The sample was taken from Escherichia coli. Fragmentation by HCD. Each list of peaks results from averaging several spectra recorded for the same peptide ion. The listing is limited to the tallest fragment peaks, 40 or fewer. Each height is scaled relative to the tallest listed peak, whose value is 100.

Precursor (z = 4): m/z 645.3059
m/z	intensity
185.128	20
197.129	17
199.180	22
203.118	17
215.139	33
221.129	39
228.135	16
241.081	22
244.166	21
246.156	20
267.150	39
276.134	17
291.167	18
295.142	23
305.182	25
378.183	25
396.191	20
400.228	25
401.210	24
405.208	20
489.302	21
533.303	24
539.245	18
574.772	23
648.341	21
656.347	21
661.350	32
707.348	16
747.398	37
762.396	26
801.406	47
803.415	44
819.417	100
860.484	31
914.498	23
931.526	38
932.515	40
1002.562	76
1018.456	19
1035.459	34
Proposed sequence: FFTFMSIEEINALEEEDKNSGK
Certainty: 90%
Monoisotopic mass: 2577.1945 Da
Matched intensity: 23%
Bond coverage: 9 of 21
Source protein: Tyrosine--tRNA ligase (tyrS, P0AGJ9)
Species: Escherichia coli
Order not fixed by the main ion series: M5-A12, S20-K22
Annotated peaks: 267.150 = y5^2, 291.167 = y3, 295.142 = b2, 378.183 = b3-H2O, 396.191 = b3, 405.208 = y4, 533.303 = y5, 574.772 = y10^2, 648.341 = y6, 1018.456 = y18^2, 1035.459 = y9